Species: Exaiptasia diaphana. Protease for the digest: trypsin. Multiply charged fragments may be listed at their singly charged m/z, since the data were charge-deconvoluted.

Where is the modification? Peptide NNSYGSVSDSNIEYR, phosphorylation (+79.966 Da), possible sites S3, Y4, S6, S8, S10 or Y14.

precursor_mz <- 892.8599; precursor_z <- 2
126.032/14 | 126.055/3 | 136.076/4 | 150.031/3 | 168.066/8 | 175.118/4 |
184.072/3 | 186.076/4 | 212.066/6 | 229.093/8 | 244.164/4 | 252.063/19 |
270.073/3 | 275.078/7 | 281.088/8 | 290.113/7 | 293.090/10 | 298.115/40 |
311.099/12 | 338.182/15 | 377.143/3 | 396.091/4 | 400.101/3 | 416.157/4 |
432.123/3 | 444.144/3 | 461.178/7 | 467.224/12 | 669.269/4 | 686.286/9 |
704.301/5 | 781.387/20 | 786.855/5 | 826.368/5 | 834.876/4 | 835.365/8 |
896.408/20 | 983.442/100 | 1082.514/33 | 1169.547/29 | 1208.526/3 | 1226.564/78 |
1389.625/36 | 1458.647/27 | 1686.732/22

Result: site S3, NNS(+79.97)YGSVSDSNIEYR. Compatible with b3+ at 396.091 and y12+ at 1389.625: S3. Not compatible: Y4. Supporting ion data: y10+ at 1169.547, y11+ at 1226.564 and y12+ at 1389.625. Fit: S3, not S6. y8+ at 983.442, y11+ at 1226.564 and y12+ at 1389.625: consistent with S3, not with S8.

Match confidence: high
Peaks accounted for: 983.442 y8+, 1226.564 y11+, 298.115 b3-H3PO4+, 1389.625 y12+, 1082.514 y9+, 1169.547 y10+, 1458.647 y13-H3PO4+, 781.387 y6+, 896.408 y7+, 338.182 y2+, 467.224 y3+, 229.093 b2+, 461.178 b4-H3PO4+, 212.066 b2-NH3+, 704.301 b7-H3PO4+, 786.855 y14-H3PO4++, 175.118 y1+, 396.091 b3+, 136.076 imm. Y